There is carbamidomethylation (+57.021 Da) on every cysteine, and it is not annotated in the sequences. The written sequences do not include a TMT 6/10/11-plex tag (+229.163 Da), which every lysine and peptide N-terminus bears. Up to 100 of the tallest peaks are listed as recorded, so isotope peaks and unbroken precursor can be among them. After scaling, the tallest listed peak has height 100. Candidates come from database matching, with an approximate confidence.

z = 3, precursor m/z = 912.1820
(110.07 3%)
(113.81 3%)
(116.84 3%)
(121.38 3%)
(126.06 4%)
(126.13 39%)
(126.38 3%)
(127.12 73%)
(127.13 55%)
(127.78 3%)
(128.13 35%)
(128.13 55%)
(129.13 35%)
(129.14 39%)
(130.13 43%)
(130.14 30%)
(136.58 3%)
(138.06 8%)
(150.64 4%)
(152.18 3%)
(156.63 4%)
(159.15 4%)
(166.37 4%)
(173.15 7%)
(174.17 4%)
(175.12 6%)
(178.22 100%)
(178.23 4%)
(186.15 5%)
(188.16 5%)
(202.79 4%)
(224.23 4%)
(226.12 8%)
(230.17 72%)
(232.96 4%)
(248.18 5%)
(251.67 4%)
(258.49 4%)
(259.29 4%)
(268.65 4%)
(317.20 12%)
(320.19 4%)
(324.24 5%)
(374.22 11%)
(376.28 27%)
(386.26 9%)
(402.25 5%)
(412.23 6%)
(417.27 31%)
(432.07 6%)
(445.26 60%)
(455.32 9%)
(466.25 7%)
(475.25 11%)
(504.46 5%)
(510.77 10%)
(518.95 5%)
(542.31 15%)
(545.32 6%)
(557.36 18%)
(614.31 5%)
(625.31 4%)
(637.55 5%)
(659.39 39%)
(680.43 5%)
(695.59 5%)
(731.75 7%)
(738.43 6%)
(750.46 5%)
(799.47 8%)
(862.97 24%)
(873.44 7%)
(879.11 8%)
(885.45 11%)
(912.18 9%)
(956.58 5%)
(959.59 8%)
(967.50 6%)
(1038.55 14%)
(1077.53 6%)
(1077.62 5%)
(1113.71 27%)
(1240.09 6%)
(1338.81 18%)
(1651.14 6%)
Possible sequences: {"SGAPPPSGSAVSTAPQPKPADK": "99%"}
Mods: only the fixed ones
Monoisotopic mass: 2733.5270 Da
Intensity explained: 66%
Backbone bonds with an ion: 11 of 21
Taxon: Mus musculus
Order taken from the database: P5-S9, S12-A14, P15-Q16, P17-K18, P19-D21
Peaks accounted for:
y1 +K: 376.28
y4 +PAD: 659.39
y6 +PK: 1113.71
y6²⁺: 557.36
y8 +PQ: 1338.81
y11²⁺ +STA: 799.47
b1 +S: 317.20
b2 +G: 374.22
b3 +A: 445.26
b4 +P: 542.31
b9: 967.50
b10 +A: 1038.55
y3-NH3: 545.32
a3: 417.27
parent³⁺: 912.18
int(GAP): 226.12
int(PQPK): 680.43
int(PKPAD): 738.43
tag ion: 230.17
reporter ion: 126.13
reporter ion: 127.12
reporter ion: 127.13
reporter ion: 128.13
reporter ion: 128.13
reporter ion: 129.13
reporter ion: 129.14
reporter ion: 130.13
reporter ion: 130.14

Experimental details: Taxon: Mus musculus. Recorded for this sample: strain: mouse embryonic fibroblasts; material: cells; medium: 25 mM glucose medium; extract: Fe-NTA phosphopeptide enrichment; mixed genotypes: IRE1 knockout and IRE1 knockout with IRE1-HA re-expression. Digest: trypsin. Data were collected with HCD fragmentation on Orbitrap Fusion Lumos.